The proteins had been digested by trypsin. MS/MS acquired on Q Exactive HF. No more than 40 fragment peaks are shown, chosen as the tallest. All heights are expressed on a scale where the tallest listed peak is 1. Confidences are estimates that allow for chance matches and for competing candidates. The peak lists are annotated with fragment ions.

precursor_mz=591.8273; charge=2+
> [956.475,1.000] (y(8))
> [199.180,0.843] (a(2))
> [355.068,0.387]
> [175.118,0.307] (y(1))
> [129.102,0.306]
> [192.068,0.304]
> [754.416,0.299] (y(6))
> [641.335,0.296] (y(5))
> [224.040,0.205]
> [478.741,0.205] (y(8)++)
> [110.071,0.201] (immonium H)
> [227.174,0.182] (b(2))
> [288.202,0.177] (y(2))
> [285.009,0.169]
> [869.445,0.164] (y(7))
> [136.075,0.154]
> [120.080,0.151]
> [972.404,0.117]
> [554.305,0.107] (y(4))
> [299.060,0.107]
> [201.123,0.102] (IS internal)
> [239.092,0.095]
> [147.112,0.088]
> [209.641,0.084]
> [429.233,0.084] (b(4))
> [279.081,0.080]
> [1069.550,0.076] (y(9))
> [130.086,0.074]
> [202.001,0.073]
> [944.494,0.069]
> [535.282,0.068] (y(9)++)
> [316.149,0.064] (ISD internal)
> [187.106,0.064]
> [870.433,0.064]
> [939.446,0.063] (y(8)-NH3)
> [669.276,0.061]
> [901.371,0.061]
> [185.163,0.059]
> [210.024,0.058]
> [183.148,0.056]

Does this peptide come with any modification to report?
The answer is no.

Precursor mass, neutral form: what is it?
Using (m/z − 1.00728) × 2, the mass is 1181.640 Da.

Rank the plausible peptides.
LISDISHELR
Assignment confidence: confident, 99%

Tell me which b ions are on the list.
b2 and b4.